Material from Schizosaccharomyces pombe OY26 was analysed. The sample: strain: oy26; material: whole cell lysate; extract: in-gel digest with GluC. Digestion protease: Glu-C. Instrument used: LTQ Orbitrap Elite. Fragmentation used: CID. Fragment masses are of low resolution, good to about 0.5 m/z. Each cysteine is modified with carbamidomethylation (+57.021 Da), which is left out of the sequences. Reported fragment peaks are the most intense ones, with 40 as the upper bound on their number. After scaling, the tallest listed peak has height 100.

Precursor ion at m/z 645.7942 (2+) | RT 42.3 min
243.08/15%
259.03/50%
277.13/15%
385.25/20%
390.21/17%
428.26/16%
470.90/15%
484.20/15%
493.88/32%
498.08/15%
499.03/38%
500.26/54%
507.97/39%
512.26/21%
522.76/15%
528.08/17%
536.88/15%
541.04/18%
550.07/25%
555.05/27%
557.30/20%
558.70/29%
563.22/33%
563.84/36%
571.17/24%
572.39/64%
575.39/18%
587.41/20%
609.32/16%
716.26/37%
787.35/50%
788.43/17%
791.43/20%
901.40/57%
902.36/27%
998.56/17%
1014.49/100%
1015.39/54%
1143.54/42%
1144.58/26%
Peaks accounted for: 277.13 is y_2 | 385.25 is b_4 | 390.21 is y_3 | 500.26 is b_5 | 507.97 is b_10++ | 557.30 is y_5-H2O | 572.39 is b_11++ | 575.39 is y_5 | 587.41 is b_6 | 716.26 is b_7 | 787.35 is b_8 | 788.43 is b_8 isotope | 791.43 is y_7 | 901.40 is b_9 | 902.36 is b_9 isotope | 1014.49 is b_10 | 1015.39 is b_10 isotope | 1143.54 is b_11 | 1144.58 is b_11 isotope
Match: AKNADSEANLEE
P(correct): 99%
Monoisotopic mass: 1289.5735 Da
Precursor error: +0.2 ppm
Bond coverage: 8 of 11
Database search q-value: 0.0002
From protein: CUE domain-containing protein 5 (SPBC16E9.02c, O14319)
Residues: 405-416